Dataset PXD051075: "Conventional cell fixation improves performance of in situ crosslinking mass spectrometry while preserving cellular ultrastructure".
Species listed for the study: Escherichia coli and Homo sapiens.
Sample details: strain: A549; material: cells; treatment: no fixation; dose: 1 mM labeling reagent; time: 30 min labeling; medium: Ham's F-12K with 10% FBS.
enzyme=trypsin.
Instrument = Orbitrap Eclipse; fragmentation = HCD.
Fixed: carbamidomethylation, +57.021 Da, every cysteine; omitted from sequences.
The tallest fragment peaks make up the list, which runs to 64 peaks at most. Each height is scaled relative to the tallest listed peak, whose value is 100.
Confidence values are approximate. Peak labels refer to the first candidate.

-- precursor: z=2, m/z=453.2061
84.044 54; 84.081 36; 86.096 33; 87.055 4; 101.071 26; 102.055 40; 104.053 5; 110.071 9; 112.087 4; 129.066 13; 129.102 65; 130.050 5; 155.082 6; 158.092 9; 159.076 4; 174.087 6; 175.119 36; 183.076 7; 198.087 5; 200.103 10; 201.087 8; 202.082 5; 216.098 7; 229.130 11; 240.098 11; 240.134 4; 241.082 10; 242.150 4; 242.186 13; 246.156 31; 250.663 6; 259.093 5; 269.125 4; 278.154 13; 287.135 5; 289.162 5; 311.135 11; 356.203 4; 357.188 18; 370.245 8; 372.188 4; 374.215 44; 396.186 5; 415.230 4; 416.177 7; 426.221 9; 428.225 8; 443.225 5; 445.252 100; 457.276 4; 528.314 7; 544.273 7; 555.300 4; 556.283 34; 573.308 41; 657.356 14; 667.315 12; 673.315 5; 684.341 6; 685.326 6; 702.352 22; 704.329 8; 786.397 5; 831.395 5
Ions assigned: 175.12 (y(1)), 426.22 (y(3)), 158.09 (y(1)-NH3), 110.07 (Imm-H), 704.33 (y(5)), 174.09 (a(2)), 396.19 (y(6)++), 104.05 (Imm-M), 289.16 (y(2)), 202.08 (b(2)), 87.06 (a(1)), 112.09 (Imm-R-NH3)
Top candidate: NSMFHNR - very likely
Modified residues: none | Molecular formula: C37H56N14O11S | Theoretical neutral mass: 904.3974 Da | Precursor error: +0.3 ppm | Matched intensity: 11% | Protein: Protein arginine N-methyltransferase 1 (PRMT1, Q99873) | Location: 78-84 | Protein's organism: Homo sapiens | Precursor neutral mass: 904.398 Da | Residues the ladder does not order: M3-F4
Probably mixed in: LKQSAEEQAQAR, 3+, precursor 453.57. Ions: 242.19 (b(2)), 246.16 (y(2)), 370.25 (b(3)), 374.22 (y(3)), 445.25 (y(4)), 457.28 (b(4)), 528.31 (b(5)), 573.31 (y(5)), 657.36 (b(6)), 702.35 (y(6)), 786.40 (b(7)), 831.40 (y(7))